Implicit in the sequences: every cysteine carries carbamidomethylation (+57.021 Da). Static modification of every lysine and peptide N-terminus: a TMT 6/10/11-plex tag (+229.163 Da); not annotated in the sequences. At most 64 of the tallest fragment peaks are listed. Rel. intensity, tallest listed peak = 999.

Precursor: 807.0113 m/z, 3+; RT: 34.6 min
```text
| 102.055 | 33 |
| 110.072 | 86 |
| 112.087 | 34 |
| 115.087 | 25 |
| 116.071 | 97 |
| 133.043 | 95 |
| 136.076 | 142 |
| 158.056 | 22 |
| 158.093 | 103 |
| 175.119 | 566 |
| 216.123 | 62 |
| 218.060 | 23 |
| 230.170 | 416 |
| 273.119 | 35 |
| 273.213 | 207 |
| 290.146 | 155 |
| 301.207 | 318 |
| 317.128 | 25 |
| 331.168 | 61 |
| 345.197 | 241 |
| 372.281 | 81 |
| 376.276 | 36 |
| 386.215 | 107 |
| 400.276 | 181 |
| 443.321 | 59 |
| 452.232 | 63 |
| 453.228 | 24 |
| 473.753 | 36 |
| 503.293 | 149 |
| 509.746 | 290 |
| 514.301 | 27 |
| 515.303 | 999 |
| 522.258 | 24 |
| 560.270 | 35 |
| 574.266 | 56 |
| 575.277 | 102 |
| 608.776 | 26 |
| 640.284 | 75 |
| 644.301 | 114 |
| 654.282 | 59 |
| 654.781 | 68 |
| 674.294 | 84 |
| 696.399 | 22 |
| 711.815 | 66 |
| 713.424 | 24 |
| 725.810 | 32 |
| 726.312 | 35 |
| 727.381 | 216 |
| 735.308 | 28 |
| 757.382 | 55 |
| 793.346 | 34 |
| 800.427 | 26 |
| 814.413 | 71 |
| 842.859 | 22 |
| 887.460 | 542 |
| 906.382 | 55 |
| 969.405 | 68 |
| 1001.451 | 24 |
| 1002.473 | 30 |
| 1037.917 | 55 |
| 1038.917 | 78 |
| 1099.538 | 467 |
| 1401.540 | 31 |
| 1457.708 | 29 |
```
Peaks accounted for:
175.119 → y1
290.146 → y2
575.277 → y5
735.308 → y6
969.405 → y8
1401.540 → y11
1037.917 → y16++
345.197 → b1
331.168 → b3++
452.232 → b5++
509.746 → b6++
574.266 → b7++
654.282 → b8++
725.810 → b9++
842.859 → b11++
158.093 → y1-NH3
273.119 → y2-NH3
644.301 → b3-NH3
757.382 → b4-NH3
1001.451 → b6-NH3
317.128 → internal-CGV
102.055 → imm E
112.087 → imm R-NH3
133.043 → imm C(cam)
136.076 → imm Y
230.170 → tag ion
654.781 → b8++ isotope
726.312 → b9++ isotope
Best match: DCRLEDECE(+14.02)YACGVEDR (0.90)
Calculated monoisotopic mass: 2418.0089 Da
Mass error: +1.3 ppm
Intensity explained: 40%
Bond coverage: 11 of 16
Neutral mass: 2418.012 Da

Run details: This one is from Mus musculus. The sample: strain: C57BL/6 background; material: tibialis anterior muscle; health: mixed: healthy and Duchenne muscular dystrophy models; multiplexed genotypes: wild type, mdx, mdx52 (3 mice each); fraction: IEF fraction 13. The digestion used trypsin. Fragment spectra were generated by HCD and measured on Q Exactive.